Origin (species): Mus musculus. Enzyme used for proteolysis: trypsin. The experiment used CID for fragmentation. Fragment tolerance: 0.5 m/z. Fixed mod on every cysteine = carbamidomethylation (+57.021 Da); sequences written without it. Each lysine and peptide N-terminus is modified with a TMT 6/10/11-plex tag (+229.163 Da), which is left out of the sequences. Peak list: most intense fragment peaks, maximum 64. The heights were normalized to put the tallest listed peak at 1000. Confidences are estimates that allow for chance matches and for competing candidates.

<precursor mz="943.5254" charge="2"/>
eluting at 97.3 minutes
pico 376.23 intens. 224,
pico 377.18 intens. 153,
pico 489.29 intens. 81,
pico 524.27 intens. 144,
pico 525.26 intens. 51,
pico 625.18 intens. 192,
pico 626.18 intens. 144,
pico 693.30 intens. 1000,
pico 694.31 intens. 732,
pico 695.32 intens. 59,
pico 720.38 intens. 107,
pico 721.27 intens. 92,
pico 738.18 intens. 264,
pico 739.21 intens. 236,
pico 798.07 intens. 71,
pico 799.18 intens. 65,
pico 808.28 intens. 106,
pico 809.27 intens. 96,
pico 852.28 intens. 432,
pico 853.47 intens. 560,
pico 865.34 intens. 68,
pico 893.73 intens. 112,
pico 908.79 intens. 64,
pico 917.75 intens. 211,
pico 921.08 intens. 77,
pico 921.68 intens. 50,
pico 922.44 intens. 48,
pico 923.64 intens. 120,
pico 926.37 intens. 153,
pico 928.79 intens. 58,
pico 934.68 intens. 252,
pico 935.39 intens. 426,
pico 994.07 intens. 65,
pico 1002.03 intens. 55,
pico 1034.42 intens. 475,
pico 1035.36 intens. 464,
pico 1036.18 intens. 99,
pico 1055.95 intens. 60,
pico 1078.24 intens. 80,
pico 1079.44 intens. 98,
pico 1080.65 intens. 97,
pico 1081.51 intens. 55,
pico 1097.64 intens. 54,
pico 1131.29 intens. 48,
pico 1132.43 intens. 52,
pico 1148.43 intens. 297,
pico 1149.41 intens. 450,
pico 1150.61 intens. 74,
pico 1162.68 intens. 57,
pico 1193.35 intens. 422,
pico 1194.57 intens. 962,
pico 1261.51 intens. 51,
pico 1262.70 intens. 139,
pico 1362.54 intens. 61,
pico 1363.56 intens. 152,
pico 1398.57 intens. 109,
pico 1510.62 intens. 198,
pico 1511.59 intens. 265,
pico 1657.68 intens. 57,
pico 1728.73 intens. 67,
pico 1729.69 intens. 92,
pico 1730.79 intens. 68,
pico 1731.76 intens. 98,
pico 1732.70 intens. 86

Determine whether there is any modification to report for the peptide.
None.

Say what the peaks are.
{"y1 +K": 376.23, "y2 +I": 489.29, "y4 +GF": 693.30, "y5 +D": 808.28, "y7 +PE": 1034.42, "y8 +N": 1148.43, "y9 +I": 1261.51, "y10 +T": 1362.54, "b2 +FF": 524.27, "b3 +T": 625.18, "b4 +I": 738.18, "b5 +N": 852.28, "b7 +PE": 1078.24, "b8 +D": 1193.35, "b11 +GFI": 1510.62, "b4-H2O": 720.38, "precursor-H2O++": 934.68, "precursor-NH3++": 935.39, "b2 13C": 525.26}

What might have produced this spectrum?
- FFTINPEDGFIK (99%)

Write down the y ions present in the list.
y1, y2, y4, y5, y7, y8, y9 and y10.

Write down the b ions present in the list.
b2, b3, b4, b5, b7, b8 and b11.

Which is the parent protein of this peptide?
Cadherin-11 (Cdh11, P55288), residues 430 to 441.

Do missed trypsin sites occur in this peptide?
Count: 0.